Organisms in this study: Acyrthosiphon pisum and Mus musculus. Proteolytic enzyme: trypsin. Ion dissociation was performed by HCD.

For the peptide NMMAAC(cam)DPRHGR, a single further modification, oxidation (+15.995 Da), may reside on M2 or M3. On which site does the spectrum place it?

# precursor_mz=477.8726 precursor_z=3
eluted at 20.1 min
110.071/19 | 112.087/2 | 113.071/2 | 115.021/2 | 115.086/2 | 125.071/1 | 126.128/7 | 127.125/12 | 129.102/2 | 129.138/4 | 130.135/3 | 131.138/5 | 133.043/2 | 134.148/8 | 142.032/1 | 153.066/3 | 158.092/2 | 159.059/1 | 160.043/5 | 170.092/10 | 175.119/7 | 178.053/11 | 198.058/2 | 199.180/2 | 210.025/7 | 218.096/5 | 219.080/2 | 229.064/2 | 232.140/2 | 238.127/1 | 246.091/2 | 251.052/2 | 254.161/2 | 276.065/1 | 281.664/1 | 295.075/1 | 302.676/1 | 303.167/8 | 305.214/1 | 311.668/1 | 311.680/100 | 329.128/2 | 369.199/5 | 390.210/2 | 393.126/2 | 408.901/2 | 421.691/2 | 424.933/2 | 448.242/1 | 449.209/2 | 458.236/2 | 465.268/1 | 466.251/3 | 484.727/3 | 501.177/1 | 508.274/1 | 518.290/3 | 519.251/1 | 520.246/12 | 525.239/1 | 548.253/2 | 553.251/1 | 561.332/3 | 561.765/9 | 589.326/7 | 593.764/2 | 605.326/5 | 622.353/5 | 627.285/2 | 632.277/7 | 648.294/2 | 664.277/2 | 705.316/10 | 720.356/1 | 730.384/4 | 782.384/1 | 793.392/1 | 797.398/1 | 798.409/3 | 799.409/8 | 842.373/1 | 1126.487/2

Compatible with b_2 at 246.091 and y_10^2 at 593.764: M3. Not compatible: M2. The modified site is M3, giving NMM(ox)AAC(cam)DPRHGR.

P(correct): 99%
Explained peaks: 110.071: Imm-H, 112.087: Imm-R-17, 133.043: Imm-C(cam), 158.092: y_1-17, 175.119: y_1, 218.096: a_2, 219.080: int(M(ox)A), 229.064: b_2-17, 232.140: y_2, 246.091: b_2, 254.161: int(PR), 276.065: int(C(cam)D), 303.167: y_5-17^2, 311.680: y_5^2, 329.128: b_3-64, 369.199: y_3, 393.126: b_3, 448.242: int(PRHG), 449.209: y_7^2, 484.727: y_8^2, 508.274: y_4-17, 520.246: y_9^2, 561.765: y_10-64^2, 593.764: y_10^2, 605.326: y_5-17, 622.353: y_5, 720.356: y_6-17